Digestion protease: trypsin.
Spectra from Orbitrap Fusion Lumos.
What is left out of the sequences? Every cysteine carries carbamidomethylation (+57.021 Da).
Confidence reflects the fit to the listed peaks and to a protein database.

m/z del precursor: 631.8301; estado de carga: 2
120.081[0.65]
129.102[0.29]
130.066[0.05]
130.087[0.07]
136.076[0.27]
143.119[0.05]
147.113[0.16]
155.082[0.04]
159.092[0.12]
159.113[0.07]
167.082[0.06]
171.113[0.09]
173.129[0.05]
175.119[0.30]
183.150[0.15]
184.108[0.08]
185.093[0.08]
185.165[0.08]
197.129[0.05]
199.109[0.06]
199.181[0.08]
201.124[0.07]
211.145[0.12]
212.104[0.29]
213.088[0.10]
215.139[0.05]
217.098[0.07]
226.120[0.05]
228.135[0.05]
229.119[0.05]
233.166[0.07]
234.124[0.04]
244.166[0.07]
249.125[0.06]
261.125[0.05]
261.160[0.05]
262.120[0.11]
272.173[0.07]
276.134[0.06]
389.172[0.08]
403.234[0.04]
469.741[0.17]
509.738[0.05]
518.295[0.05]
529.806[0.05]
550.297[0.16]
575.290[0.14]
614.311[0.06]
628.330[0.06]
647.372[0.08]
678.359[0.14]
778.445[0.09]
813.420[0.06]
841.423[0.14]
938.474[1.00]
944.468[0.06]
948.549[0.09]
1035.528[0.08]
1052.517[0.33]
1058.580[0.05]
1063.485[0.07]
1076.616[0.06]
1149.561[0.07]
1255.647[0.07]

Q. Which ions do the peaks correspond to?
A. y1 = 175.119 | y3 = 403.234 | y4 = 550.297 | y5 = 678.359 | y6 = 841.423 | y7 = 938.474 | y7^2 = 469.741 | y8 = 1052.517 | y9^2 = 575.290 | b2 = 211.145 | a2 = 183.150 | int PN-28 = 184.108 | int LD-28 = 201.124 | int PN = 212.104 | int LD = 229.119 | int FL-28 = 233.166 | int PY = 261.125 | int FL = 261.160 | int QF = 276.134 | imm. F = 120.081 | imm. Y = 136.076

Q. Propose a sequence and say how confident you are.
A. {"LPNPYQFLDR": "99%"}